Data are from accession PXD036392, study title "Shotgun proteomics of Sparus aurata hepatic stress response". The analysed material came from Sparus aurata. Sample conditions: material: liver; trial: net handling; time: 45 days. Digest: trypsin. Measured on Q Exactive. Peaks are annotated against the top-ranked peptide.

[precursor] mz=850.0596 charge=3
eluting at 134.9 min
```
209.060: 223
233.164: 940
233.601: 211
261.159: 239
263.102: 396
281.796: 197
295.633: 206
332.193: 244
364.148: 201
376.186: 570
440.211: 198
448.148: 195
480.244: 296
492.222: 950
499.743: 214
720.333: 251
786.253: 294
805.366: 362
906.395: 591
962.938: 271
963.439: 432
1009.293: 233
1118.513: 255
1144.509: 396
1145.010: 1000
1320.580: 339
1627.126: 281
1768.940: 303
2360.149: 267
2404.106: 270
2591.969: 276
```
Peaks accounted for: y3 = 332.19 | y4 = 492.22 | y6 = 720.33 | y14(2+) = 805.37 | y16(2+) = 906.40 | y17(2+) = 962.94 | y20(2+) = 1144.51 | b2 = 261.16 | b3 = 376.19 | a2 = 233.16 | internal-FD = 263.10 | internal-DFT = 364.15 | y17(2+)+i = 963.44 | y20(2+)+i = 1145.01
Leading candidate: IFDFTLSDTDMDRLSALDC[Carbamidomethyl]GQK, probability 0.90
Formula: C108H170N28O39S2
Monoisotopic mass: 2547.1621 Da
Mass error: -2.0 ppm
Share of listed intensity explained: 62%
Backbone bonds with an ion: 8 of 21
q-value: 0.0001
Protein's organism: Sparus aurata
Precursor neutral mass: 2547.157 Da
Order taken from the database: I1-F2, F4-T5, S7-D8, T9-A16, L17-D18, G20-K22